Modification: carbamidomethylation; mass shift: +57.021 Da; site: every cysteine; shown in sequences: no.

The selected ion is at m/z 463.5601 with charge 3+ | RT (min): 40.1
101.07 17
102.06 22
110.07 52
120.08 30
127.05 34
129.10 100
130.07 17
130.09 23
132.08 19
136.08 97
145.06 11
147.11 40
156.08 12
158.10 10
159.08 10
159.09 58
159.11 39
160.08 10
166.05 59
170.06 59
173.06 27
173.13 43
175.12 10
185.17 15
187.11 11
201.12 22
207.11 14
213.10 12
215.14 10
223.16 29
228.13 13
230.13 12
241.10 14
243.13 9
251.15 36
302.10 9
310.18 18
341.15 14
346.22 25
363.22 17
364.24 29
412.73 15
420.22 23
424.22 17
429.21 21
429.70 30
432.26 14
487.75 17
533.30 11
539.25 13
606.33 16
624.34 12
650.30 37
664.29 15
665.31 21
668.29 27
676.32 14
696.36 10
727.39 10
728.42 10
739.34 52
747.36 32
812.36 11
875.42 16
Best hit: GDELVQAEDERK [very high]
Modifications: none
Molecular formula: C56H93N17O24
Monoisotopic mass: 1387.6579 Da
Share of listed intensity explained: 25%
Measured neutral mass: 1387.658 Da
Stretches of unproven order: G1-D2, E8-D9, E10-R11
Annotated peaks:
101.07 17 imm Q
102.06 22 imm E
110.07 52 ?
120.08 30 ?
127.05 34 ?
129.10 100 y1-H2O
130.07 17 ?
130.09 23 y1-NH3
132.08 19 ?
136.08 97 ?
145.06 11 a2
147.11 40 y1
156.08 12 ?
158.10 10 ?
159.08 10 ?
159.09 58 ?
159.11 39 ?
160.08 10 ?
166.05 59 ?
170.06 59 ?
173.06 27 b2
173.13 43 ?
175.12 10 ?
185.17 15 ?
187.11 11 ?
201.12 22 ?
207.11 14 ?
213.10 12 ?
215.14 10 ?
223.16 29 ?
228.13 13 ?
230.13 12 ?
241.10 14 ?
243.13 9 ?
251.15 36 ?
302.10 9 b3
310.18 18 ?
341.15 14 ?
346.22 25 ?
363.22 17 ?
364.24 29 ?
412.73 15 ?
420.22 23 ?
424.22 17 ?
429.21 21 y7-H2O++
429.70 30 y7-NH3++
432.26 14 y3
487.75 17 y8++
533.30 11 ?
539.25 13 ?
606.33 16 ?
624.34 12 ?
650.30 37 ?
664.29 15 ?
665.31 21 ?
668.29 27 ?
676.32 14 y5
696.36 10 ?
727.39 10 ?
728.42 10 ?
739.34 52 ?
747.36 32 y6
812.36 11 ?
875.42 16 y7

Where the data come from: The proteins were cleaved with trypsin. The spectra were recorded with HCD fragmentation.